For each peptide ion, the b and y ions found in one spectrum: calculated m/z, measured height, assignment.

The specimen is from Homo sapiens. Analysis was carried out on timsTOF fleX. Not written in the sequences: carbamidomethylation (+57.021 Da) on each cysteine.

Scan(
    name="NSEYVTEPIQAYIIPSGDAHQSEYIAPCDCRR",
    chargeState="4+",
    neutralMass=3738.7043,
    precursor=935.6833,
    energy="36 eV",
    masses=[1059.958, 1254.573, 494.188, 331.125, 881.891, 432.184, 1173.042, 1011.431, 491.251, 1290.092, 593.257, 694.304, 1116.500, 823.347, 1459.190, 1265.590, 1161.542, 1395.643],
    heights=[1.00, 0.59, 0.53, 0.49, 0.47, 0.45, 0.41, 0.41, 0.37, 0.36, 0.35, 0.30, 0.29, 0.26, 0.17, 0.15, 0.07, 0.06],
    assignment=["y18++", "y21++", "b4+", "b3+", "y14++", "y6++", "y20++", "y17++", "y3+", "y22++", "b5+", "b6+", "y19++", "b7+", "y25++", "b23++", "b10+", "b12+"]
)

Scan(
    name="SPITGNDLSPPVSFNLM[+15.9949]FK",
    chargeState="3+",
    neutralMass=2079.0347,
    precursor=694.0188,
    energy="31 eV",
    masses=[549.786, 570.288, 598.313, 798.399, 399.224, 948.482, 885.431, 1001.512, 902.444, 1282.650, 1098.565, 668.344, 685.315, 815.412],
    heights=[1.00, 0.90, 0.90, 0.79, 0.76, 0.64, 0.56, 0.55, 0.50, 0.50, 0.37, 0.26, 0.26, 0.11],
    assignment=["y9++", "b6+", "y10++", "b8+", "b4+", "y17++", "b9+", "y8+", "y7+", "y11+", "y9+", "y5+", "b7+", "y6+"]
)

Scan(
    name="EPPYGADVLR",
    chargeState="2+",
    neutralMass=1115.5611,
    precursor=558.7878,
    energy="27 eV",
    masses=[890.473, 630.357, 573.336, 793.420, 502.298, 387.271],
    heights=[1.00, 0.81, 0.54, 0.41, 0.32, 0.21],
    assignment=["y8+", "y6+", "y5+", "y7+", "y4+", "y3+"]
)

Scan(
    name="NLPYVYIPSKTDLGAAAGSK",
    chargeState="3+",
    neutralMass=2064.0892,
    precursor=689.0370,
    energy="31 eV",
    masses=[919.488, 337.695, 504.278, 870.962, 781.417, 553.296, 739.896, 890.458, 789.410, 789.430, 674.383, 658.364, 561.299, 362.203, 601.822, 1202.638, 588.327, 291.166, 1018.553],
    heights=[1.00, 0.58, 0.53, 0.51, 0.50, 0.49, 0.47, 0.45, 0.45, 0.41, 0.38, 0.37, 0.36, 0.35, 0.34, 0.32, 0.28, 0.19, 0.18],
    assignment=["y18++", "y8++", "y6+", "y17++", "b14++", "y12++", "y15++", "y10+", "y9+", "y16++", "y8+", "y14++", "y7+", "y4+", "y13++", "y13+", "b10++", "y3+", "y11+"]
)

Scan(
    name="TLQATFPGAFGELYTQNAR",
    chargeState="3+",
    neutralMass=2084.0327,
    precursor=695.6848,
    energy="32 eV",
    masses=[752.369, 589.305, 759.404, 887.462, 865.453, 662.351, 526.262, 343.198, 785.886, 414.235, 1051.517, 1220.595, 994.495, 488.258, 816.425, 360.199, 1198.585, 515.282, 712.352, 1034.531, 1326.644],
    heights=[1.00, 0.71, 0.50, 0.50, 0.50, 0.40, 0.38, 0.37, 0.37, 0.36, 0.35, 0.35, 0.35, 0.34, 0.32, 0.31, 0.29, 0.22, 0.13, 0.06, 0.06],
    assignment=["y6+", "y5+", "b7+", "b9+", "y7+", "b6+", "y9++", "b3+", "y14++", "b4+", "y9+", "b12+", "y8+", "y4+", "b8+", "y3+", "y10+", "b5+", "y13++", "b10+", "y12+"]
)

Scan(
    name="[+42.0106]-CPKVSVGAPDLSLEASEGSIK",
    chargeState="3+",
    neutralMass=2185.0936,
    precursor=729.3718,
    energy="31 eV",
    masses=[1020.521, 583.797, 748.377, 820.405, 944.007],
    heights=[1.00, 0.62, 0.50, 0.45, 0.14],
    assignment=["y10+", "b11++", "b14++", "y8+", "y19++"]
)

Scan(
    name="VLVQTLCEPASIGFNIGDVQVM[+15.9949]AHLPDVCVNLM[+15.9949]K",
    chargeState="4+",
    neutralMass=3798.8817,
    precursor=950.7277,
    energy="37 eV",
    masses=[521.275, 1029.495, 943.492, 1245.103, 440.287, 1086.036, 943.470, 620.344, 654.419, 1216.592, 829.907, 1198.614, 1111.582],
    heights=[1.00, 0.89, 0.71, 0.71, 0.69, 0.69, 0.65, 0.61, 0.53, 0.37, 0.28, 0.27, 0.16],
    assignment=["y4+", "y18++", "b8+", "y22++", "b4+", "y19++", "y16++", "y5+", "b6+", "y21++", "y14++", "b11+", "b10+"]
)

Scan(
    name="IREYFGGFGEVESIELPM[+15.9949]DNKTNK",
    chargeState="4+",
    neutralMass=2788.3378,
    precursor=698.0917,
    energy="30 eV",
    masses=[603.295, 767.875, 482.232, 514.253, 1040.996, 703.353, 578.775, 823.410, 1027.500, 910.441, 766.388, 983.975, 1255.611, 817.409, 538.774, 963.456, 881.930, 1205.583, 1156.542, 709.367, 970.478, 1076.541, 1405.699, 562.298],
    heights=[1.00, 0.58, 0.54, 0.54, 0.45, 0.42, 0.40, 0.36, 0.35, 0.35, 0.34, 0.30, 0.28, 0.28, 0.27, 0.25, 0.23, 0.23, 0.18, 0.15, 0.15, 0.14, 0.14, 0.06],
    assignment=["y10++", "y13++", "y8++", "b9++", "y19++", "y12++", "b10++", "b7+", "b9+", "y16++", "b6+", "y17++", "b11+", "y14++", "y9++", "y8+", "y15++", "y10+", "b10+", "b5+", "b8+", "y9+", "y12+", "b4+"]
)

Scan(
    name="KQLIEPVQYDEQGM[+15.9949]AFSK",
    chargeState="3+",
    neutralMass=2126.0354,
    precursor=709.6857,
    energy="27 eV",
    masses=[607.824, 808.493, 596.253, 709.816, 709.424, 381.213, 612.372, 660.282, 468.779, 838.403, 758.343, 1191.499, 452.250, 873.922, 784.366, 1028.435, 913.408, 457.208, 656.307, 936.551, 1214.642],
    heights=[1.00, 0.73, 0.72, 0.72, 0.67, 0.65, 0.57, 0.55, 0.53, 0.53, 0.50, 0.39, 0.33, 0.33, 0.28, 0.21, 0.11, 0.10, 0.08, 0.08, 0.08],
    assignment=["b10++", "b7+", "y10++", "y12++", "b6+", "y3+", "b5+", "y11++", "b8++", "b14++", "y13++", "y10+", "y4+", "b15++", "y7+", "y9+", "y8+", "y8++", "y6+", "b8+", "b10+"]
)

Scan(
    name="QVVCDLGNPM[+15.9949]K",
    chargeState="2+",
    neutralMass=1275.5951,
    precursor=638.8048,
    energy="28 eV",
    masses=[950.407, 675.349, 602.260, 391.201, 790.376, 562.265, 487.233, 327.203, 1049.475, 505.244],
    heights=[1.00, 0.95, 0.68, 0.62, 0.58, 0.54, 0.39, 0.34, 0.33, 0.32],
    assignment=["y8+", "y6+", "b5+", "y3+", "y7+", "y5+", "b4+", "b3+", "y9+", "y4+"]
)